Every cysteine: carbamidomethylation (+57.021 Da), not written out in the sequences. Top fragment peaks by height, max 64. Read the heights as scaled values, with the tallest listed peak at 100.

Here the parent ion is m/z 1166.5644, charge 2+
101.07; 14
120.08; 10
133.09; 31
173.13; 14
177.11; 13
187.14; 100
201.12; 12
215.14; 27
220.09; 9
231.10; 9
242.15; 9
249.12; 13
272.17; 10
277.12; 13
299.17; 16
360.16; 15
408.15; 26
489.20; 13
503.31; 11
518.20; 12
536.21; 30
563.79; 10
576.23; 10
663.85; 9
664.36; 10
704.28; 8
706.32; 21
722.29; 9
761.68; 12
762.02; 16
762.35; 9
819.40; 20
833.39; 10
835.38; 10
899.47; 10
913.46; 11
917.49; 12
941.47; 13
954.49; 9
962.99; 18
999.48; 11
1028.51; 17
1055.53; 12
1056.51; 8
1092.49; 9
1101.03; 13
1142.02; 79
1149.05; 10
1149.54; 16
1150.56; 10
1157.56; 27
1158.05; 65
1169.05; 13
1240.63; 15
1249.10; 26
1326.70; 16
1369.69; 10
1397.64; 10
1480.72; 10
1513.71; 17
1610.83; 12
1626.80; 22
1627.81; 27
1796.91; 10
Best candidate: EFTESQLQEGKHVIGLQMGSN
Certainty: 99%
Could also be: -
Modified residues: none; Chemical formula: C99H158N28O35S; Calculated mass: 2331.1165 Da; Precursor error: -1.0 ppm; Cleavages seen: 13 of 20; Neutral mass: 2331.114 Da; Residues the ladder does not order: E1-F2, T3-E4, S5-Q6, G10-K11, H12-V13, G15-L16, S20-N21
Peak assignments: 220.09 [y2] | 408.15 [y4] | 536.21 [y5] | 706.32 [y7] | 819.40 [y8] | 1055.53 [y10] | 1240.63 [y12] | 1369.69 [y13] | 1610.83 [y15] | 913.46 [y17^2+] | 277.12 [b2] | 722.29 [b6] | 835.38 [b7] | 1092.49 [b9] | 1513.71 [b13] | 1626.80 [b14] | 1796.91 [b16] | 962.99 [b17^2+] | 1028.51 [b18^2+] | 518.20 [y5-H2O] | 1480.72 [y14-NH3] | 360.16 [b3-H2O] | 489.20 [b4-H2O] | 576.23 [b5-H2O] | 704.28 [b6-H2O] | 1397.64 [b12-NH3] | 954.49 [b17-NH3^2+] | 249.12 [a2] | 1157.56 [prec-H2O^2+] | 1158.05 [prec-NH3^2+] | 231.10 [internal-TE] | 242.15 [internal-QL] | 299.17 [internal-GLQ] | 101.07 [imm(Q)] | 120.08 [imm(F)] | 1627.81 [b14 iso1]

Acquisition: Sample origin: Homo sapiens. Sample conditions: material: prostate tissue (FFPE radical prostatectomy); extract: whole cell protein extract, SAX fractionated; method: Super-SILAC spike-in reference, Q Exactive. Ions fragmented via HCD.